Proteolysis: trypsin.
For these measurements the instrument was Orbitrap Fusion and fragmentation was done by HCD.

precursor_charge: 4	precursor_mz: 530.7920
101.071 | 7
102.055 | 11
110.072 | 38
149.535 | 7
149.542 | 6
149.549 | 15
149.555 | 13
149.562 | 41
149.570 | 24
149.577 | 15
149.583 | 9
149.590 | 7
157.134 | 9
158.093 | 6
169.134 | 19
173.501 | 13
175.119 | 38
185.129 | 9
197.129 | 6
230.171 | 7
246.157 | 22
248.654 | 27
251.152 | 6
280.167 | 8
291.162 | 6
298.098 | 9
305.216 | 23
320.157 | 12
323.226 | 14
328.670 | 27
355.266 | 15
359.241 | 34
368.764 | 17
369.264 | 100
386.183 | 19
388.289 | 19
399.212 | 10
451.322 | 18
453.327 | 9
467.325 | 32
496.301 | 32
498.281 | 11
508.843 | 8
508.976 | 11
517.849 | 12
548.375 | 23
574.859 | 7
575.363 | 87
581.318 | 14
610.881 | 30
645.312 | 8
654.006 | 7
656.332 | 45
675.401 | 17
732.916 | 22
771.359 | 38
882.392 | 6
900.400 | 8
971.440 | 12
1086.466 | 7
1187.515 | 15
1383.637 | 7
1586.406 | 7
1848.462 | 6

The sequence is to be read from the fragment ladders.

The precursor m/z of 530.7920 at charge 4+ translates to a neutral mass of 2119.139 Da.

y ladder as read from the C-terminus, with water plus a proton (19.018) as the base:
y1 175.119: +156.101 = R
y2 246.157: +71.038 = A
y3 359.241: +113.084 = L/I
y4 496.301: +137.060 = H
y5 656.332: +160.031 = C(+57.02)
y6 771.359: +115.027 = possibly D
y7 900.400: +129.041 = E
y8 971.440: +71.040 = A
y9 1086.466: +115.026 = D
y10 1187.515: +101.049 = T
y12 1383.637: +196.122 = a gap that could be P + V
MH+ - last y ion: 736.51 = K(+304.21) with the terminal +304.21

Together the steps give (tmtpro)-K(tmtpro)<196.122>TDAE<115.027>C(cam)HLAR, with each open stretch written as its mass. Leu and Ile weigh the same, so both are written L.

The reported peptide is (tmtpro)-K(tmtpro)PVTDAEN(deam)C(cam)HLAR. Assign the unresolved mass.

- PV: calculated 196.121, observed 196.122
- N(deam): calculated 115.027, observed 115.027
Peptide mass: 2119.134 Da (calculated).

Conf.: almost certain
Fragment assignments: y1+ at 175.119 | y2+ at 246.157 | y3+ at 359.241 | y4+ at 496.301 | y4++ at 248.654 | y5+ at 656.332 | y5++ at 328.670 | y6+ at 771.359 | y6++ at 386.183 | y7+ at 900.400 | y8+ at 971.440 | y9+ at 1086.466 | y10+ at 1187.515 | y12+ at 1383.637 | b1++ at 369.264 | b3++ at 467.325 | b4++ at 517.849 | b5++ at 575.363 | b6++ at 610.881 | b7++ at 675.401 | b8++ at 732.916 | y1-NH3+ at 158.093 | y5-NH3++ at 320.157 | y7-H2O+ at 882.392 | b4-H2O++ at 508.843 | internal LA-CO at 157.134 | internal PV-CO at 169.134 | internal LA at 185.129 | internal PV at 197.129 | internal HL at 251.152 | internal C(cam)H at 298.098 | E immonium at 102.055 | H immonium at 110.072 | cleaved tag at 305.216